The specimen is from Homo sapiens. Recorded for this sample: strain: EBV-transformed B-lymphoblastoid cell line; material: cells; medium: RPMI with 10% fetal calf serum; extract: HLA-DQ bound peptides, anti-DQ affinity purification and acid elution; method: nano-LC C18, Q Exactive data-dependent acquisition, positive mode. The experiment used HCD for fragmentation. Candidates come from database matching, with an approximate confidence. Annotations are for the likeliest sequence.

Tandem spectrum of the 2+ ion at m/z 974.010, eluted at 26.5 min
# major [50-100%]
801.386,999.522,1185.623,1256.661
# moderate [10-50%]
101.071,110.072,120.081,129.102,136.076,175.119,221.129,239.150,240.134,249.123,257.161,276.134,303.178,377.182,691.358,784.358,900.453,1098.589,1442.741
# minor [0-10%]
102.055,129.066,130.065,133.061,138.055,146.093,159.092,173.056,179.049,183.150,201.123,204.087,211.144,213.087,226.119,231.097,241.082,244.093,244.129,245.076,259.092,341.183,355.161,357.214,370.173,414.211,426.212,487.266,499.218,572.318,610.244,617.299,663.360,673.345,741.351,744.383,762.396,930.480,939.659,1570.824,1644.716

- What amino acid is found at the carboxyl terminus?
  Arginine (R).

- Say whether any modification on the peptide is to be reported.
  No, none.

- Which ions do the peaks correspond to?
  175.12	y1
303.18	y2
617.30	y5
801.39	y7
900.45	y8
999.52	y9
1098.59	y10
1185.62	y11
1256.66	y12
1442.74	y13
1570.82	y14
249.12	b2
377.18	b3
691.36	b5
762.40	b6
414.21	y3-H2O
784.36	y7-NH3
487.27	b4-H2O
673.35	b5-H2O
744.38	b6-H2O
930.48	b8-H2O
221.13	a2
663.36	a5
257.16	internal-QK
276.13	internal-FQ
341.18	internal-VPSG
357.21	internal-ASVV
370.17	internal-PSGQ
499.22	internal-PSGQE
101.07	Q immonium
102.06	E immonium
120.08	F immonium
159.09	W immonium

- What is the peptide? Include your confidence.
  1. TFQKWASVVVPSGQEQR: firm

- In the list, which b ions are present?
  b2, b3, b5 and b6.

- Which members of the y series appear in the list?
  y1, y2, y5, y7, y8, y9, y10, y11, y12, y13 and y14.